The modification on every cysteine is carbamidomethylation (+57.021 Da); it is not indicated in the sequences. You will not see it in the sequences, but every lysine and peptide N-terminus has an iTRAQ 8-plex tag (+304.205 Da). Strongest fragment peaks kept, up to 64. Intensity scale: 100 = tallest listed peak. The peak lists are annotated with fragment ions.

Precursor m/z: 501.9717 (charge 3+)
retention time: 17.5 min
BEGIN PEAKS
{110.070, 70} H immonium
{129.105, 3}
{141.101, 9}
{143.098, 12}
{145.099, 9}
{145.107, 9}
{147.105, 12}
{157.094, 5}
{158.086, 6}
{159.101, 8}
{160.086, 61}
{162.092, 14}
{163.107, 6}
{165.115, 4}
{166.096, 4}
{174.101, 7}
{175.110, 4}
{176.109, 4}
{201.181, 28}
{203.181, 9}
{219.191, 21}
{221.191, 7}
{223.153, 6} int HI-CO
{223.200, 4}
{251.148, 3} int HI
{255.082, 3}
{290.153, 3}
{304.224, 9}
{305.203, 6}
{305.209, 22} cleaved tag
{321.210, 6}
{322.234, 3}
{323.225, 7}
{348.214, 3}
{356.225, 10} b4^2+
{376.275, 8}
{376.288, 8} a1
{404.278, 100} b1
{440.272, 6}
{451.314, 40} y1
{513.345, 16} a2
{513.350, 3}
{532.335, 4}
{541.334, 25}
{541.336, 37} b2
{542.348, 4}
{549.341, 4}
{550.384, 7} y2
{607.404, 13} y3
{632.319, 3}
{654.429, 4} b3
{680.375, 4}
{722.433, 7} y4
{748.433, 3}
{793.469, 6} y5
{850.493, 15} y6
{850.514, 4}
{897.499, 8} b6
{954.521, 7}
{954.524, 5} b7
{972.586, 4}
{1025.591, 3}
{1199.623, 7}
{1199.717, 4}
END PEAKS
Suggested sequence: VHIGADGVK
Probability: 0.99
Molecular formula: C53[13C]14H114N18[15N]2O18; Calculated mass: 1502.9030 Da; Cleavages seen: 8 of 8; Taxon: Mus musculus; Observed mass: 1502.893 Da; Order taken from the database: none

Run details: The biological source of the sample is Mus musculus. The digest was prepared with trypsin. For these measurements the instrument was TripleTOF 5600.